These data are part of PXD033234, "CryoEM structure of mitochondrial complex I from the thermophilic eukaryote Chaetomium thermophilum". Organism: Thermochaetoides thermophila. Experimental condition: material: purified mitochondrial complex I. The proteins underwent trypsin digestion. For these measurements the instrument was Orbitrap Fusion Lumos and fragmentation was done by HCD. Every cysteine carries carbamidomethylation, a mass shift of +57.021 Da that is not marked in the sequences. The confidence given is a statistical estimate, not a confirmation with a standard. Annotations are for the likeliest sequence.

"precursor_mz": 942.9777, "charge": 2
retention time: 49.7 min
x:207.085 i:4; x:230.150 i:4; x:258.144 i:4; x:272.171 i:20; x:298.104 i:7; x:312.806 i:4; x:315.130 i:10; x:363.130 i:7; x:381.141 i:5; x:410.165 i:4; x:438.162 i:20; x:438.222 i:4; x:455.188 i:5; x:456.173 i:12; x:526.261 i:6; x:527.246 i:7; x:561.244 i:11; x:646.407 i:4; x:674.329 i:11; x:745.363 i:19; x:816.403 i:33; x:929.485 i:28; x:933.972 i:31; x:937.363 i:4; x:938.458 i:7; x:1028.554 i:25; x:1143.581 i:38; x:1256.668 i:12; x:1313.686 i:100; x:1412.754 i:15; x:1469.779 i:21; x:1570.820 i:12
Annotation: 258.144 (TGV internal), 272.171 (y2), 298.104 (b3-17), 315.130 (b3), 455.188 (b5-18), 456.173 (b5-17), 561.244 (y4), 674.329 (y5), 745.363 (y6), 816.403 (y7), 929.485 (y8), 933.972 (precursor-18(2+)), 938.458 (b10-18), 1028.554 (y9), 1143.581 (y10), 1256.668 (y11), 1313.686 (y12), 1412.754 (y13), 1469.779 (y14), 1570.820 (y15)
Plausible peptides:
1. QGETGVGLDVLAALCEPR: 99%
Modifications: only the fixed ones
Calculated mass: 1883.9411 Da
Error: -0.1 ppm
Source protein: Endosomal peripheral membrane protein (CTHT_0041720, G0SAB9)
Position in protein: 1450-1467
Protein's organism: Chaetomium thermophilum